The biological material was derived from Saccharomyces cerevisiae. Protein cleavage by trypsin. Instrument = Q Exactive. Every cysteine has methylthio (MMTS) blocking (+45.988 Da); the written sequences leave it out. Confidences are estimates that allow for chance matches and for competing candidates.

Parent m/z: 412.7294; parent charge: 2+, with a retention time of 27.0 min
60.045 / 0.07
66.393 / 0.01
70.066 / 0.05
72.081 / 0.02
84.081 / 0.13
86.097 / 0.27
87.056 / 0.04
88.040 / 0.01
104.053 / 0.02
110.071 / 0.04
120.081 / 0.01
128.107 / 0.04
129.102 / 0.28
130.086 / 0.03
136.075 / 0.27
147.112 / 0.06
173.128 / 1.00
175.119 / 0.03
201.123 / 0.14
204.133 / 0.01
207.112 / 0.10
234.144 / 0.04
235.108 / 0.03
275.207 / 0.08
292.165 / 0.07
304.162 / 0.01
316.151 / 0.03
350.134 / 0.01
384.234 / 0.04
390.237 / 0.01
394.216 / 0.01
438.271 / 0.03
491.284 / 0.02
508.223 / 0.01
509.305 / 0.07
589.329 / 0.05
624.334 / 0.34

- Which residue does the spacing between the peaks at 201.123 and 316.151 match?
  Gap of 115.028 observed, consistent with residue mass 115.027 for aspartate (D).

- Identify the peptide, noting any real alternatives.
  SIDAYKK (near certain, 99%)

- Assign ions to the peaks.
  a1 60.045, imm K-NH3 84.081, imm L/I 86.097, imm D 88.040, y1-H2O 129.102, y1-NH3 130.086, imm Y 136.075, y1 147.112, a2 173.128, b2 201.123, int AY-CO 207.112, int AY 235.108, y2 275.207, int YK 292.165, b3 316.151, int DAY 350.134, y3 438.271, y4 509.305, y5 624.334

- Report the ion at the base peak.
  The peak at m/z 173.128 is assigned to a2, which represents the first 2 residues (SI), charge 1+, minus CO.